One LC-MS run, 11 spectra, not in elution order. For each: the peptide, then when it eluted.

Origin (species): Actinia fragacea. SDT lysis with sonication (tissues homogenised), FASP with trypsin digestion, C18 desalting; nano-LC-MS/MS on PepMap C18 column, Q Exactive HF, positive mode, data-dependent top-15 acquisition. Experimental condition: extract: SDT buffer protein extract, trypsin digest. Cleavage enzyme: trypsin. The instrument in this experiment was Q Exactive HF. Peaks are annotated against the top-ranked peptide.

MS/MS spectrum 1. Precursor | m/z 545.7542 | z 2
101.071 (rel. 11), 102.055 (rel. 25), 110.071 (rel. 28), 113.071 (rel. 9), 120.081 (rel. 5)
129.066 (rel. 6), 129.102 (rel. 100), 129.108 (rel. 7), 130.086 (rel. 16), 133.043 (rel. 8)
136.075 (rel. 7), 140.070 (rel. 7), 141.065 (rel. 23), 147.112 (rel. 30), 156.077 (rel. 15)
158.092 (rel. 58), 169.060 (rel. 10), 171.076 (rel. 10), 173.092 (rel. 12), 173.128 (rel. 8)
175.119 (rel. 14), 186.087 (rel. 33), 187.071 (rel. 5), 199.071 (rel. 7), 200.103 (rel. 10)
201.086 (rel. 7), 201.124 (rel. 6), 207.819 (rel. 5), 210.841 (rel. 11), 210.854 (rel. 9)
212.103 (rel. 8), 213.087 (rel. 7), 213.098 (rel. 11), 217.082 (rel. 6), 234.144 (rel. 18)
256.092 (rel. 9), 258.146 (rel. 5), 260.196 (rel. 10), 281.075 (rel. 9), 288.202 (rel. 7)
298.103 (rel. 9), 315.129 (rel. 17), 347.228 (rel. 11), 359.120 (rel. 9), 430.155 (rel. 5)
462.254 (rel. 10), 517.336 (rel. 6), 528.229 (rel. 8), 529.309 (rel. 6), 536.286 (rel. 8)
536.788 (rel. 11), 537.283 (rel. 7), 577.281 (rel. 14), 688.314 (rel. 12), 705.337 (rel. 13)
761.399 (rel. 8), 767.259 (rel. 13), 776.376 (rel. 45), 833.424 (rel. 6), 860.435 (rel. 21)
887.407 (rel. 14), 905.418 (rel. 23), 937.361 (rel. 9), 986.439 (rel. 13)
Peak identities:
imm Q: 101.071
imm E: 102.055
y1-H2O: 129.102
y1-NH3: 130.086
y1: 147.112
a2: 158.092
b2-NH3: 169.060
b2: 186.087
y2: 234.144
b3-NH3: 298.103
b3: 315.129
y3: 347.228
int QDD: 359.120
int AQDD: 430.155
y4: 462.254
y5: 577.281
y6-NH3: 688.314
y6: 705.337
y7: 776.376
y8-H2O: 887.407
y8: 905.418
Best candidate: NAEAQDDISK, probability 99%
Recorded at 9.9 min

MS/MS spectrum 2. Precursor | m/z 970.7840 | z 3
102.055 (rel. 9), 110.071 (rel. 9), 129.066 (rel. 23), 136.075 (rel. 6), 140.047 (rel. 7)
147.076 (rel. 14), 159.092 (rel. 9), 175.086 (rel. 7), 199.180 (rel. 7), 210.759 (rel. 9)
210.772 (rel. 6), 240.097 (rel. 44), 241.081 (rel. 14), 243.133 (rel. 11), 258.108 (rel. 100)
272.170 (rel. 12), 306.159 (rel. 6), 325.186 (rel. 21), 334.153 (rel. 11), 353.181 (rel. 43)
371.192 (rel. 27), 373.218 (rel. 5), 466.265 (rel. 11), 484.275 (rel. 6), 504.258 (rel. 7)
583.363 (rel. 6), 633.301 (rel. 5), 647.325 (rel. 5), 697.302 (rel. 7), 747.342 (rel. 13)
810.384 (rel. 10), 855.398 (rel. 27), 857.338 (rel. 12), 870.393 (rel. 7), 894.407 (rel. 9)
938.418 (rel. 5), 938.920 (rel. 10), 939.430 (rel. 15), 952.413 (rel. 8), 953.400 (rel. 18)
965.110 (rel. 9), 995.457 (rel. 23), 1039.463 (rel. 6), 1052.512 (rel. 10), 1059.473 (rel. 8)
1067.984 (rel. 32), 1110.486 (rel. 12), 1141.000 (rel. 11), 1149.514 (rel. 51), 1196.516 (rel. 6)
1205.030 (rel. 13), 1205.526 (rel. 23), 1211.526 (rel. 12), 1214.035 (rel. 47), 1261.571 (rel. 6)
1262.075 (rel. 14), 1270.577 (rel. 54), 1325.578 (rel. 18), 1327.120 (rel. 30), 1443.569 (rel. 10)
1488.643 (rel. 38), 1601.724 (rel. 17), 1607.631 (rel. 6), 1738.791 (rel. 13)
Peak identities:
a1: 102.055
imm H: 110.071
imm Y: 136.075
b2-H2O: 240.097
b2-NH3: 241.081
int LE: 243.133
b2: 258.108
y2: 272.170
b3-H2O: 353.181
b3: 371.192
y3: 373.218
b4-H2O: 466.265
b4: 484.275
y4: 504.258
y5: 633.301
y6: 747.342
y7: 894.407
y15^2: 938.418
y15^2 iso1: 938.920
y15^2 iso2: 939.430
precursor-NH3^3: 965.110
y8: 995.457
y17^2: 1039.463
y18-NH3^2: 1059.473
y18^2: 1067.984
y9: 1110.486
y19-NH3^2: 1141.000
y19^2: 1149.514
y20-H2O^2: 1205.030
y20-NH3^2: 1205.526
y10: 1211.526
y20^2: 1214.035
y21-H2O^2: 1261.571
y21-NH3^2: 1262.075
y21^2: 1270.577
y11: 1325.578
y22^2: 1327.120
y12: 1488.643
y13: 1601.724
y14: 1738.791
Best candidate: EQILEYGTTHHIYNTDTFNEMTPR, probability 99%
Recorded at 50.7 min

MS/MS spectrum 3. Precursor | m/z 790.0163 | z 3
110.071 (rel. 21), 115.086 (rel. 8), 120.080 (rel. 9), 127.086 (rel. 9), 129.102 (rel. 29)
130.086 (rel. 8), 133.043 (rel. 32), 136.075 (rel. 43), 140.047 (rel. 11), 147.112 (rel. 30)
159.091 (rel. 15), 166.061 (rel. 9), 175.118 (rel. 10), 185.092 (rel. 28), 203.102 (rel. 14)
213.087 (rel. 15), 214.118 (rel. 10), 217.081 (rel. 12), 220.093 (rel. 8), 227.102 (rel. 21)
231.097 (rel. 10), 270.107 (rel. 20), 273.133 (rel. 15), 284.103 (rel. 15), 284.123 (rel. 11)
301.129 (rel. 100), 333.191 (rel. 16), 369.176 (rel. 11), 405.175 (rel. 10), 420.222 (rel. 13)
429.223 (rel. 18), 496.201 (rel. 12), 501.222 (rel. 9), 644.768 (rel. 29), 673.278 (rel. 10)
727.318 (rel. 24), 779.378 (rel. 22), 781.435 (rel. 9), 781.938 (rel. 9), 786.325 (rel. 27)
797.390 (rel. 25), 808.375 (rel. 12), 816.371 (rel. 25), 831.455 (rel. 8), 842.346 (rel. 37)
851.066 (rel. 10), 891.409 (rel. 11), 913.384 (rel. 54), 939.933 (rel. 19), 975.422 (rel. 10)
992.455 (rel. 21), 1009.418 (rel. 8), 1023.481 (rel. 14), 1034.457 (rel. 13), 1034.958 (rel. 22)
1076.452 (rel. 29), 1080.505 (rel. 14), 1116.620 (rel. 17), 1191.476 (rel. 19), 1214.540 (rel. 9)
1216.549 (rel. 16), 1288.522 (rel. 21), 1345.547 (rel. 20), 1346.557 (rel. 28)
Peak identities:
imm H: 110.071
imm F: 120.080
y1-H2O: 129.102
y1-NH3: 130.086
imm C(cam): 133.043
imm Y: 136.075
y1: 147.112
imm W: 159.091
int PS: 185.092
int PD: 213.087
int PE: 227.102
int GPD: 270.107
a2: 273.133
int PEG: 284.123
b2: 301.129
y2: 333.191
int PSPS: 369.176
y3: 420.222
b3: 429.223
int PEGPD: 496.201
y10^2: 644.768
y11^2: 673.278
y5: 727.318
b7-H2O: 779.378
y13^2: 786.325
b7: 797.390
y6: 842.346
y7: 913.384
b18-H2O^2: 1009.418
b9: 1023.481
y18^2: 1034.457
y18^2 iso1: 1034.958
y8: 1076.452
b10: 1080.505
y9: 1191.476
y10: 1288.522
y11: 1345.547
y11 iso1: 1346.557
Best candidate: YHKPSPSPEGPDYADC(cam)FSWK, probability 99%
Recorded at 40.5 min

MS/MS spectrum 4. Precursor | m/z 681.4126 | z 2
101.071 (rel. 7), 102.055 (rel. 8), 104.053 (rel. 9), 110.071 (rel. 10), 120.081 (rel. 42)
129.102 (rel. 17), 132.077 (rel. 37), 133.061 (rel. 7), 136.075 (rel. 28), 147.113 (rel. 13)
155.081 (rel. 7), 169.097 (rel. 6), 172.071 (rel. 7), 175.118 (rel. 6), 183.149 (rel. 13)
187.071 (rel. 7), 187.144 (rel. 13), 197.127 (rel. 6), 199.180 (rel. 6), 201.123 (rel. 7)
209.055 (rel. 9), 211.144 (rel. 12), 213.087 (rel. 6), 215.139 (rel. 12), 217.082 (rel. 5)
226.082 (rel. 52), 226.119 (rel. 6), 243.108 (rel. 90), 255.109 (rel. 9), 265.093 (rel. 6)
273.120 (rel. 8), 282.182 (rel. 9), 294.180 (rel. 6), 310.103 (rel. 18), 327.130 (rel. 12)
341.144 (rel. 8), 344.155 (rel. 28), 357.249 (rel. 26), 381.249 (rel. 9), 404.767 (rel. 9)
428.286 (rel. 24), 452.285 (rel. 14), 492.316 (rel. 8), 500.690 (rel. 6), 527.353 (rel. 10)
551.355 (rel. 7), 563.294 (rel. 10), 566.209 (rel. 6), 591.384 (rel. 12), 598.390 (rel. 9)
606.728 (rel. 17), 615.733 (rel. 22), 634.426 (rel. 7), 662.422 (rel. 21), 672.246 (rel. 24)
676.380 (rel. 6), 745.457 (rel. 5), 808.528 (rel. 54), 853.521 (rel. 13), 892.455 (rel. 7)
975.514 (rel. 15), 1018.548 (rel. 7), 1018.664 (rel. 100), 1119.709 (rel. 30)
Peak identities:
imm Q: 101.071
y1-H2O: 129.102
y1: 147.113
int AP: 169.097
int PL-CO: 183.149
int PL: 211.144
b2-NH3: 226.082
b2: 243.108
int PLA: 282.182
b3-NH3: 327.130
b3: 344.155
y3: 357.249
int PLAV: 381.249
y8^2: 404.767
y4: 428.286
int PLAVA: 452.285
int PLPLA: 492.316
y5: 527.353
y11-H2O^2: 551.355
int PLPLAV: 591.384
y6: 598.390
y8: 808.528
y10: 1018.664
y11: 1119.709
Best candidate: NQTPLPLAVAPLK, probability 99%
Recorded at 55.6 min

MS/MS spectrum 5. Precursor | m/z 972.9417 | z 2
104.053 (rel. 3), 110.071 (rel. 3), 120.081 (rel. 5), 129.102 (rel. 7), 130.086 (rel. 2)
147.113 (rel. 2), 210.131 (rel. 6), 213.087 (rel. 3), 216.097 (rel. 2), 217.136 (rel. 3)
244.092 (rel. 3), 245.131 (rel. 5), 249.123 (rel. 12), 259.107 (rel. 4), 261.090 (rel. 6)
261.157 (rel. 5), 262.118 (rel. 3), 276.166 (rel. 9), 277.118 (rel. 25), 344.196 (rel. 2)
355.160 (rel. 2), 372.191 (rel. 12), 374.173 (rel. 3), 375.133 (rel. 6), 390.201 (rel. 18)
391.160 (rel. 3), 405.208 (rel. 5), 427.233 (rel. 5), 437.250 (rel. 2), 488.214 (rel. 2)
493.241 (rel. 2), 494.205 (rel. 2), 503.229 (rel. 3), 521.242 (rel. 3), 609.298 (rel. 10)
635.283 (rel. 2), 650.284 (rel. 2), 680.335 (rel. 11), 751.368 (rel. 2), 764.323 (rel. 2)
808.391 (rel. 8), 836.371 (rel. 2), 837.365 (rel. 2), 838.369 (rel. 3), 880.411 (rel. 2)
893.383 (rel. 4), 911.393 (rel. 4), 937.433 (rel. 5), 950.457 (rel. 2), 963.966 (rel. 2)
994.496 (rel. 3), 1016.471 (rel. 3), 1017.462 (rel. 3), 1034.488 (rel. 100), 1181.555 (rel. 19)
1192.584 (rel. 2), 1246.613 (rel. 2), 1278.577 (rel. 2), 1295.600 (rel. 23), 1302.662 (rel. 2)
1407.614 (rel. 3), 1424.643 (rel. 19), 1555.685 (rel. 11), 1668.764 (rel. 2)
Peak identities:
imm M: 104.053
imm F: 120.081
int EN-CO: 216.097
int LM-CO: 217.136
int EN: 244.092
int LM: 245.131
a2: 249.123
b2-H2O: 259.107
int ME: 261.090
int FL: 261.157
int NF: 262.118
y2: 276.166
b2: 277.118
int PEQ: 355.160
b3-H2O: 372.191
int LME: 374.173
int MEN: 375.133
b3: 390.201
int ENF: 391.160
y3: 405.208
int LMEN: 488.214
b4-H2O: 503.229
b4: 521.242
y5: 609.298
b5: 650.284
y6: 680.335
b6: 764.323
y7: 808.391
b7-H2O: 893.383
b7: 911.393
y8: 937.433
y9-H2O: 1016.471
y9-NH3: 1017.462
y9: 1034.488
y10: 1181.555
y11-NH3: 1278.577
y11: 1295.600
y12-NH3: 1407.614
y12: 1424.643
y13: 1555.685
y14: 1668.764
Best candidate: EFLMENFPEQAGFETR, probability 99%
Recorded at 68.4 min

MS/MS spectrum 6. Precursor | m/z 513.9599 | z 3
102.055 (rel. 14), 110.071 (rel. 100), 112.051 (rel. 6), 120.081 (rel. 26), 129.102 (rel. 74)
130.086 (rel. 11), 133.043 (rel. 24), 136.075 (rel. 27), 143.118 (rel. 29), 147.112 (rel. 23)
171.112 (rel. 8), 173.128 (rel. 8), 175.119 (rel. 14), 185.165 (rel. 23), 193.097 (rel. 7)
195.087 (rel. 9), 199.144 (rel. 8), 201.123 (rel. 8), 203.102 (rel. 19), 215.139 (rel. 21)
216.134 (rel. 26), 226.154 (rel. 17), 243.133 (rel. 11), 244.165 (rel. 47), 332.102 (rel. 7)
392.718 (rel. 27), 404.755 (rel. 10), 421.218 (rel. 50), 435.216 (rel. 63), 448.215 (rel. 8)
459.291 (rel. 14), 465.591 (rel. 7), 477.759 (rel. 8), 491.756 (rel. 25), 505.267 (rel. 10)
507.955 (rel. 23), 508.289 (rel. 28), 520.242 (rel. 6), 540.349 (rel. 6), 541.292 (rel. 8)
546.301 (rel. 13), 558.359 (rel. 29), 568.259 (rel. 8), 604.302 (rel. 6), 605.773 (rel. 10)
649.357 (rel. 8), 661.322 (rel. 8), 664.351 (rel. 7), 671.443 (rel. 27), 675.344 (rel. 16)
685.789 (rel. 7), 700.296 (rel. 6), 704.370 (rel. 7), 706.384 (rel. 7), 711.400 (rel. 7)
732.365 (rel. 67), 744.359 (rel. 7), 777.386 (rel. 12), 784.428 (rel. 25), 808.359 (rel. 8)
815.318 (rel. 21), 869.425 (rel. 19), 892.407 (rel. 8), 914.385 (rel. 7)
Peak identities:
imm E: 102.055
imm H: 110.071
imm F: 120.081
y1-H2O: 129.102
y1-NH3: 130.086
y1: 147.112
int GH: 195.087
int SK: 216.134
y2-H2O: 226.154
y2: 244.165
y7^2: 404.755
b7^2: 435.216
y4: 459.291
b8^2: 491.756
precursor-H2O^3: 507.955
precursor-H2O^3 iso1: 508.289
y5-H2O: 540.349
b9^2: 541.292
b4: 546.301
y5: 558.359
y6: 671.443
b5: 675.344
a6: 704.370
b6: 732.365
b7: 869.425
Best candidate: RIFEEGHLVSKPK, probability 99%
Recorded at 16.8 min

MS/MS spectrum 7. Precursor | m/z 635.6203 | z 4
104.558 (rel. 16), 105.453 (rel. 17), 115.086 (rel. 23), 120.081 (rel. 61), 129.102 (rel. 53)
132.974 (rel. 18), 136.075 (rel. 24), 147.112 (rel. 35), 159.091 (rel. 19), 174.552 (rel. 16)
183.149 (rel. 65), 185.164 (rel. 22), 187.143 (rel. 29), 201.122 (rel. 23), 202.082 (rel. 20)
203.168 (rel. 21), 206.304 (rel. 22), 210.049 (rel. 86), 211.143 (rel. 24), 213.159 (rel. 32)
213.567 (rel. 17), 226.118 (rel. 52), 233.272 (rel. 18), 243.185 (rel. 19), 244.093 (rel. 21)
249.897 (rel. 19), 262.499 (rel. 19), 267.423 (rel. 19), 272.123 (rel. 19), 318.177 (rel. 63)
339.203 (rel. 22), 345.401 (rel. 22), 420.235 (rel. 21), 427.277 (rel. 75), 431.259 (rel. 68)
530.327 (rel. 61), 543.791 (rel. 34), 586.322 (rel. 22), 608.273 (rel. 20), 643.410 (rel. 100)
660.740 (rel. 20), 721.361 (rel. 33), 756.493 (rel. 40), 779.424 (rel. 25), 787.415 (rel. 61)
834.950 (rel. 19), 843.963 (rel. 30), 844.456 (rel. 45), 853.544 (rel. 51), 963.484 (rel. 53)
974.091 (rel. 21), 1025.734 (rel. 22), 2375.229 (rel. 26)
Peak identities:
y1-H2O: 129.102
y1: 147.112
int IP-CO: 183.149
int LV-CO: 185.164
int LS: 201.122
int IP: 211.143
int LV: 213.159
int PQ: 226.118
b2: 244.093
y3: 318.177
int PQL: 339.203
y8^2: 427.277
y4: 431.259
y5: 530.327
b5: 608.273
y6: 643.410
b6: 721.361
y7: 756.493
b14^2: 787.415
b15-H2O^2: 834.950
b15^2: 843.963
y8: 853.544
b8: 963.484
Best candidate: NELHNLLEKPQLSGIPILVLGNK, probability 99%
Recorded at 69.3 min

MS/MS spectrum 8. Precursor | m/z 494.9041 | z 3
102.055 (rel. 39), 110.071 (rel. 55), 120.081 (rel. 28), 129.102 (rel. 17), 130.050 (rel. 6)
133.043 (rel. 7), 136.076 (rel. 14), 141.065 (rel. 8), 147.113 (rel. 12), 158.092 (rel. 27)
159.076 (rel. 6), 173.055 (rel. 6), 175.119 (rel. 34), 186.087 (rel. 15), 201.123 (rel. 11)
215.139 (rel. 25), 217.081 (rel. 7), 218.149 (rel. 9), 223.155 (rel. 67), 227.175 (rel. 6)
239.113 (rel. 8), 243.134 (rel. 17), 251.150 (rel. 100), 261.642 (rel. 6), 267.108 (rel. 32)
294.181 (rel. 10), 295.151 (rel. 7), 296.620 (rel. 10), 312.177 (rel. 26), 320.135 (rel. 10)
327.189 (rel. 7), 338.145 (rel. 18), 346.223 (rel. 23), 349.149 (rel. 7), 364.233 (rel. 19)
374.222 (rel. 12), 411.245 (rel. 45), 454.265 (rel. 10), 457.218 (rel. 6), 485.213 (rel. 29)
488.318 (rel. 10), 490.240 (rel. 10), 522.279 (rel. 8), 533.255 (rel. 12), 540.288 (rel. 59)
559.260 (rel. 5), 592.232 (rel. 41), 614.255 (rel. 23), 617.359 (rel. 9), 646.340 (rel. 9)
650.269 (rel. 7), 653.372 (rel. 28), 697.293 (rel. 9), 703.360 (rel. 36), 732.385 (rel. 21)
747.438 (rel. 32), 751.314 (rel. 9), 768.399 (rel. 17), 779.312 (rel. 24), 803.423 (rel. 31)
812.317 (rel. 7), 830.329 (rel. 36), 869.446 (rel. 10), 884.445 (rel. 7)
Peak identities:
imm E: 102.055
imm H: 110.071
imm F: 120.081
y1-NH3: 158.092
y1: 175.119
int LE-CO: 215.139
int TD: 217.081
a2: 239.113
int LE: 243.134
y4-H2O^2: 261.642
b2: 267.108
y2-NH3: 295.151
y2: 312.177
b3-H2O: 320.135
y5^2: 327.189
b3: 338.145
b6-H2O^2: 349.149
y3: 411.245
a4: 457.218
b4: 485.213
y4-H2O: 522.279
y4: 540.288
b5: 614.255
y5: 653.372
b6-H2O: 697.293
y6: 768.399
b7-H2O: 812.317
b7: 830.329
y7: 869.446
Best candidate: HEAFETDLEVHR, probability 99%
Recorded at 26.5 min

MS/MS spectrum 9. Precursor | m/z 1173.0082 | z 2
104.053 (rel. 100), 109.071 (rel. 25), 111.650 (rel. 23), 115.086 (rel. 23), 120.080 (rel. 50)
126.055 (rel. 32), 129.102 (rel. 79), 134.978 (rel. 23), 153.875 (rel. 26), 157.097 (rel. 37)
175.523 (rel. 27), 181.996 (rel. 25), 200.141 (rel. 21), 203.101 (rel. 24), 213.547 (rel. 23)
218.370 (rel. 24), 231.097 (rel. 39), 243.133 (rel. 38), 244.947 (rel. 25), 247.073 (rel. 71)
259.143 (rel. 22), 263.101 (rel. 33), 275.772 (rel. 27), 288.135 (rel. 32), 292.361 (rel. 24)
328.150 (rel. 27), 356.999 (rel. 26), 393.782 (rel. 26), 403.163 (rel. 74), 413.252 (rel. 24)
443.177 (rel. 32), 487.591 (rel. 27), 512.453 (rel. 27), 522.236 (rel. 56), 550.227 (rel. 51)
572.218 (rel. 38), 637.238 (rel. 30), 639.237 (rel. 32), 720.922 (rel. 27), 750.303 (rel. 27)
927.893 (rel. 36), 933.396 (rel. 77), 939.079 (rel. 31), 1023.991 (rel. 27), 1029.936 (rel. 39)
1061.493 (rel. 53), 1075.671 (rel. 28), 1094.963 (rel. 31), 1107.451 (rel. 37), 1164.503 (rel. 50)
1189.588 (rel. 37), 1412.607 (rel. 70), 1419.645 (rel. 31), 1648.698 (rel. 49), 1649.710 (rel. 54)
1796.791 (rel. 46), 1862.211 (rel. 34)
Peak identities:
imm M: 104.053
imm F: 120.080
a2: 129.102
b2: 157.097
int ET-CO: 203.101
int ET: 231.097
y2-H2O: 243.133
int MD: 247.073
int DF: 263.101
b3: 288.135
int PET: 328.150
b4: 403.163
int PETD: 443.177
a5: 522.236
b5: 550.227
int PETDE: 572.218
b16^2: 927.893
y8: 933.396
y9: 1061.493
y18^2: 1094.963
b19^2: 1107.451
precursor-NH3^2: 1164.503
y10: 1189.588
b12: 1412.607
y12: 1419.645
y14: 1648.698
y14 iso1: 1649.710
Best candidate: GVMDFFNDDDKKPETDETEI, probability 99%
Recorded at 62.6 min

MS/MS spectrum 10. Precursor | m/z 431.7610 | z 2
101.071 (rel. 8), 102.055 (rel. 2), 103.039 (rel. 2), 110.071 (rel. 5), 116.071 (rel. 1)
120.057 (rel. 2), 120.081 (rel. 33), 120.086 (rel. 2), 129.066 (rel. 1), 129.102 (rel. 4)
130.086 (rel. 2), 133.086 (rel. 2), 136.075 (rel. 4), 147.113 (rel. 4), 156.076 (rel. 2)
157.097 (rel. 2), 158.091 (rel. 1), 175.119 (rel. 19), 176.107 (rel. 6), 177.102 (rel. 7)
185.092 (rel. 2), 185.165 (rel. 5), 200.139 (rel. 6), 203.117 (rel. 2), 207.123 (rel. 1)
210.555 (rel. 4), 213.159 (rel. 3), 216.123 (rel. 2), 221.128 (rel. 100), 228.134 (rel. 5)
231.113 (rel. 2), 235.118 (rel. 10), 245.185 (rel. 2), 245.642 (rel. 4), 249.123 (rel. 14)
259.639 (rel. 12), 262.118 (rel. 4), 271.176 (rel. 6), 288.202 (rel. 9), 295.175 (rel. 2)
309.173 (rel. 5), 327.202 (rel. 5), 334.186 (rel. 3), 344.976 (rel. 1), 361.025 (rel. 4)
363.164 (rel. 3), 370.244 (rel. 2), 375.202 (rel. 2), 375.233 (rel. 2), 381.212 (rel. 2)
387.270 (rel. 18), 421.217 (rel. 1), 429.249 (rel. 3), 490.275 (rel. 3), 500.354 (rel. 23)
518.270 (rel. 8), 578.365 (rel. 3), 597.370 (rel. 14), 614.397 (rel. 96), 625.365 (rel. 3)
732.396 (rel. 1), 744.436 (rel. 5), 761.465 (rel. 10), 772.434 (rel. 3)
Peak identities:
imm F: 120.081
y1-NH3: 158.091
y1: 175.119
int LV-CO: 185.165
int NL-CO: 200.139
int LV: 213.159
a2: 221.128
int NL: 228.134
b2-H2O: 231.113
b2: 249.123
int FN: 262.118
y2-NH3: 271.176
y2: 288.202
int NLV: 327.202
b3: 363.164
y3-NH3: 370.244
int FNL: 375.202
y3: 387.270
y4: 500.354
y5-NH3: 597.370
y5: 614.397
y6-NH3: 744.436
y6: 761.465
Best candidate: TFNLVLR, probability 99%
Recorded at 45.9 min

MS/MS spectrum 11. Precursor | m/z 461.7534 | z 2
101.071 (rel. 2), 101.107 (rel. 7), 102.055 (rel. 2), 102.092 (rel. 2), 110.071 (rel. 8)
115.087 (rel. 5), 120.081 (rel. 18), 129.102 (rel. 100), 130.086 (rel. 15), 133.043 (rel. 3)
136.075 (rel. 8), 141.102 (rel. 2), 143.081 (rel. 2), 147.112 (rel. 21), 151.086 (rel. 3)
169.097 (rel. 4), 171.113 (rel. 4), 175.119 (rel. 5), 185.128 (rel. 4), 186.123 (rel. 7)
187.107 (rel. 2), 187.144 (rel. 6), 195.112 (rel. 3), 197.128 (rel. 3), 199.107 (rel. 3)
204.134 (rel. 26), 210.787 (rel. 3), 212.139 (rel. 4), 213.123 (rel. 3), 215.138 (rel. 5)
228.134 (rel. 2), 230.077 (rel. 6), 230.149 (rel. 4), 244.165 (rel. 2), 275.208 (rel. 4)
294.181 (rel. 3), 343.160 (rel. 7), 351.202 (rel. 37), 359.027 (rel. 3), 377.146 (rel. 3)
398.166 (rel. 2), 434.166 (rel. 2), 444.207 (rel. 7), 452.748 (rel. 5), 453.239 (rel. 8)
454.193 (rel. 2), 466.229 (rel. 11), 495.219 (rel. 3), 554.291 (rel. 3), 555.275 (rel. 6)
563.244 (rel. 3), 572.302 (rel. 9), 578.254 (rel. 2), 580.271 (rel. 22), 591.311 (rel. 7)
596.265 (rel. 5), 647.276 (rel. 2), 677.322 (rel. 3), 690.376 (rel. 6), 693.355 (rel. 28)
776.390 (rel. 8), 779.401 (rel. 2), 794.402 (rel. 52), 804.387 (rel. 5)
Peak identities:
a1: 101.107
imm F: 120.081
y1-H2O: 129.102
y1-NH3: 130.086
y1: 147.112
y2-H2O: 186.123
y2-NH3: 187.107
int TI-CO: 187.144
int TI-H2O: 197.128
y2: 204.134
b2-H2O: 212.139
b2-NH3: 213.123
int TI: 215.138
int IN: 228.134
int ND: 230.077
b2: 230.149
int IND: 343.160
y3: 351.202
int NDF: 377.146
int NDFG: 434.166
int TIND: 444.207
precursor-H2O^2: 452.748
precursor-NH3^2: 453.239
y4: 466.229
b5-H2O: 554.291
b5-NH3: 555.275
y5-NH3: 563.244
b5: 572.302
y5: 580.271
y6: 693.355
b7: 776.390
y7: 794.402
Best candidate: KTINDFGK, probability 99%
Recorded at 12.2 min